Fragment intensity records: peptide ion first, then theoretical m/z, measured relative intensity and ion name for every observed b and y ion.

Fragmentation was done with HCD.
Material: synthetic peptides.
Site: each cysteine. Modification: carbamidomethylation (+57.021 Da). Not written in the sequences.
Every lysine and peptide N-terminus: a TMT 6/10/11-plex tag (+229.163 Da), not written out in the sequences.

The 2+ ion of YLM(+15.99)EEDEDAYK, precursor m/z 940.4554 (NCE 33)
376.28 [580] = y1
393.23 [740] = b1
506.32 [440] = b2
539.34 [280] = y2
610.38 [1000] = y3
653.35 [80] = b3
725.40 [220] = y4
782.40 [60] = b4
854.45 [430] = y5
911.44 [40] = b5
969.47 [180] = y6
1026.47 [140] = b6
1098.52 [130] = y7
1155.51 [50] = b7
1227.56 [160] = y8
1270.53 [180] = b8
1341.57 [40] = b9
1487.68 [60] = y10
1504.64 [50] = b10

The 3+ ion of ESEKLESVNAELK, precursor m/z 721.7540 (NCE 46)
359.21 [660] = b1
376.28 [1000] = y1
446.24 [330] = b2
466.78 [260] = b4++
489.36 [610] = y2
523.32 [190] = b5++
575.29 [610] = b3
587.84 [490] = b6++
618.40 [210] = y3
631.36 [360] = b7++
680.89 [80] = b8++
689.44 [210] = y4
737.91 [270] = b9++
773.43 [50] = b10++
803.48 [210] = y5
837.95 [30] = b11++
859.51 [50] = y11++
902.55 [50] = y6
932.55 [120] = b4
989.58 [110] = y7
1045.63 [60] = b5
1118.63 [40] = y8
1174.67 [70] = b6
1231.71 [30] = y9
1261.70 [40] = b7
1474.82 [20] = b9

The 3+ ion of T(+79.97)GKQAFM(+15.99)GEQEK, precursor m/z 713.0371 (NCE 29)
317.19 [40] = y3++
376.28 [650] = y1
411.18 [1000] = b1
413.24 [520] = b3++
477.26 [600] = b4++
483.74 [100] = y6++
505.32 [340] = y2
512.78 [670] = b5++
557.28 [70] = y7++
586.32 [850] = b6++
633.38 [560] = y3
659.84 [540] = b7++
688.35 [140] = b8++
752.87 [270] = b9++
762.42 [130] = y4
816.90 [80] = b10++
819.44 [540] = y5
835.45 [50] = y10++
863.96 [720] = y11++
881.42 [90] = b11++
966.48 [130] = y6
1113.54 [70] = y7
1184.58 [80] = y8
1312.64 [50] = y9

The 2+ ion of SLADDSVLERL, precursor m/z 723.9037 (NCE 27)
288.20 [220] = y2
317.20 [180] = b1
430.29 [330] = b2
501.32 [90] = b3
616.35 [590] = b4
658.36 [420] = b10++
716.43 [950] = y6
731.38 [1000] = b5
818.41 [80] = b6
831.46 [410] = y7
917.48 [180] = b7
946.48 [50] = y8
1017.52 [80] = y9
1030.56 [100] = b8
1130.61 [100] = y10
1159.60 [110] = b9

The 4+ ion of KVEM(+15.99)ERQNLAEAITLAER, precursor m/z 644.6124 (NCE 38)
175.12 [1000] = y1
294.22 [233] = b1++
304.16 [67] = y2
343.75 [100] = b2++
375.20 [233] = y3
408.27 [167] = b3++
416.58 [67] = b6+++
488.28 [233] = y4
497.28 [67] = b8+++
534.97 [67] = b9+++
546.31 [33] = b5++
558.65 [67] = b10+++
587.43 [67] = b1
589.33 [767] = y5
601.67 [233] = b11+++
624.36 [233] = b6++
625.35 [233] = b12+++
663.04 [33] = b13+++
702.41 [233] = y6
742.91 [100] = y13++
758.10 [33] = b16+++
773.45 [333] = y7
801.11 [33] = b17+++
807.43 [233] = y14++
902.00 [67] = b11++
902.49 [300] = y8
937.51 [100] = b12++
973.53 [167] = y9
1086.62 [33] = y10

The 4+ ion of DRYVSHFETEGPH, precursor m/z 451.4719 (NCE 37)
156.08 [890] = y1
251.15 [80] = b2++
253.13 [250] = y2
310.15 [310] = y3
329.85 [60] = b6+++
332.68 [20] = b3++
345.20 [70] = b1
378.87 [30] = b7+++
382.22 [50] = b4++
421.88 [130] = b8+++
425.73 [330] = b5++
439.19 [70] = y4
455.56 [30] = b9+++
494.26 [1000] = b6++
517.59 [20] = b11+++
540.24 [250] = y5
567.80 [120] = b7++
632.32 [160] = b8++
669.28 [90] = y6
682.84 [30] = b9++
747.36 [20] = b10++
763.43 [20] = b4
775.88 [10] = b11++
816.35 [30] = y7
850.46 [80] = b5
987.52 [20] = b6

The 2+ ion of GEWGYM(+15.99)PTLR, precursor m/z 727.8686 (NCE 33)
175.12 [1000] = y1
287.19 [190] = b1
288.20 [150] = y2
389.25 [40] = y3
416.23 [730] = b2
486.30 [270] = y4
602.31 [220] = b3
633.34 [40] = y5
659.34 [430] = b4
796.40 [20] = y6
822.40 [660] = b5
853.42 [70] = y7
969.43 [240] = b6
1039.50 [50] = y8
1167.53 [20] = b8
1168.55 [30] = y9
1280.62 [50] = b9